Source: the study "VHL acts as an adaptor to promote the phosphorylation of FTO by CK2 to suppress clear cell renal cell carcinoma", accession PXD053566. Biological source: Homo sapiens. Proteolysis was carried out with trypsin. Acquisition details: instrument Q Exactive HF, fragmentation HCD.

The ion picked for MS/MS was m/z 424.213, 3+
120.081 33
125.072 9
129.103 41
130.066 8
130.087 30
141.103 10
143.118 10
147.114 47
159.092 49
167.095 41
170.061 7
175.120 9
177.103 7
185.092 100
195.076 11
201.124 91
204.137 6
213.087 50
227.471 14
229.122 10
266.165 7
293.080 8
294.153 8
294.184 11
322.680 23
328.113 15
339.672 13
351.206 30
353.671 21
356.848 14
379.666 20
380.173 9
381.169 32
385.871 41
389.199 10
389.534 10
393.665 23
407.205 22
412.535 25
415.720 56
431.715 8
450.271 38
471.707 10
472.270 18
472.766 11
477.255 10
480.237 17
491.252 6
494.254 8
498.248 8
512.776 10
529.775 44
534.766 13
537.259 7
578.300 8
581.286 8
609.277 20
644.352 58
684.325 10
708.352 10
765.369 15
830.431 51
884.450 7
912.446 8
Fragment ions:
- 147.114: y1
- 294.184: y2
- 351.206: y3
- 450.271: y4
- 644.352: y5
- 322.680: y5(2+)
- 830.431: y6
- 415.720: y6(2+)
- 529.775: y8(2+)
- 578.300: y9(2+)
- 385.871: y9(3+)
- 213.087: b2
- 328.113: b3
- 129.103: y1-H2O
- 130.087: y1-NH3
- 407.205: y6-NH3(2+)
- 195.076: b2-H2O
- 185.092: a2
- 381.169: internal-WH(cam)
- 480.237: internal-WH(cam)V
- 494.254: internal-IWH(cam)
- 498.248: internal-H(cam)VGF
- 537.259: internal-WH(cam)VG
- 609.277: internal-DIWH(cam)
- 120.081: F immonium
- 159.092: W immonium
Top hit: DPDIWH(cam)VGFK
ID confidence: 0.90
Next best: none
Mods: carbamidomethylation on H6 | Matched intensity: 61% | Cleavages seen: 9 of 9 | Precursor neutral mass: 1269.617 Da